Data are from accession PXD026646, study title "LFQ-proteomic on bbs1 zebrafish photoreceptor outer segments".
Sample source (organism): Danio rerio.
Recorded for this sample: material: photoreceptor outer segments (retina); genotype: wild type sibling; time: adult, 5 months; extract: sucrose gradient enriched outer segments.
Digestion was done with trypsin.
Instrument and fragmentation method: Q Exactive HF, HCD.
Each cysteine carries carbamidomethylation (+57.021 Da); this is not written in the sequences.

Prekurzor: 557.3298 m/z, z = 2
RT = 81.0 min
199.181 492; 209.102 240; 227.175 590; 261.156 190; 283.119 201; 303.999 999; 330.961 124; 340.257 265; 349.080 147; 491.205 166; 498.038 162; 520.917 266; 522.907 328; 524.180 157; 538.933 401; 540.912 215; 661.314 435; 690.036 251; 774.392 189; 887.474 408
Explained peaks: 199.181 a(2), 227.175 b(2), 261.156 y(3), 340.257 b(3), 491.205 y(5), 661.314 y(7), 774.392 y(8), 887.474 y(9)
Best hit: ILLLGLDN(+0.98)GGK
Match probability: 98%
Modifications: deamidation on N8 | Molecular formula: C50H88N12O16 | Calculated monoisotopic mass: 1112.6441 Da | Precursor mass error: +0.8 ppm | Intensity explained: 44% | Backbone bonds with an ion: 5 of 10 | Observed mass: 1112.645 Da | Order taken from the database: G5-L6, D7-N8, G9-K11